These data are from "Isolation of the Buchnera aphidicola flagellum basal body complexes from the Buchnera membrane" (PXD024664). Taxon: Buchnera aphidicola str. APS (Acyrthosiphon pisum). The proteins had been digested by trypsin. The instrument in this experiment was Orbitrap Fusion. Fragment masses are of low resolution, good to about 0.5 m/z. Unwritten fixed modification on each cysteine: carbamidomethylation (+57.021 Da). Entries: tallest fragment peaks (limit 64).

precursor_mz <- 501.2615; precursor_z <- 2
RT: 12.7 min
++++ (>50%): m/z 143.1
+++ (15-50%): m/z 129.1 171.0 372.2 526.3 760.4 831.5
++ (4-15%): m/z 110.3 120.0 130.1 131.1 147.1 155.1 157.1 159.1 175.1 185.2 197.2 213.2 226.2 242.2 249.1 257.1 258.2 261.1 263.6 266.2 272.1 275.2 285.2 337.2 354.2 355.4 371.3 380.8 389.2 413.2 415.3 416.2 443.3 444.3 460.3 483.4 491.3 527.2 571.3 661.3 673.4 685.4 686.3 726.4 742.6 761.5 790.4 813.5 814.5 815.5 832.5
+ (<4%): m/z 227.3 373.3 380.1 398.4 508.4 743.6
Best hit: GIASFHQNK
Confidence: 0.99
Mods: none; Chemical formula: C44H68N14O13; Calculated mass: 1000.5090 Da; Error: -0.6 ppm; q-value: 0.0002; Protein: Cysteine desulfurase IscS (iscS, P57657); Position in protein: 85-93; Measured neutral mass: 1000.508 Da
Assignments: 120.0 imm. F, 129.1 y1-H2O+, 143.1 a2+, 147.1 y1+, 171.0 b2+, 242.2 b3+, 261.1 y2+, 263.6 y4++, 371.3 y3-H2O+ or b7++, 372.2 y3-NH3+, 373.3 y3-NH3+ isotope, 380.8 y6++, 389.2 y3+, 416.2 y7++, 526.3 y4+, 527.2 y4+ isotope, 673.4 y5+, 760.4 y6+, 761.5 y6+ isotope, 813.5 y7-H2O+, 814.5 y7-NH3+, 831.5 y7+, 832.5 y7+ isotope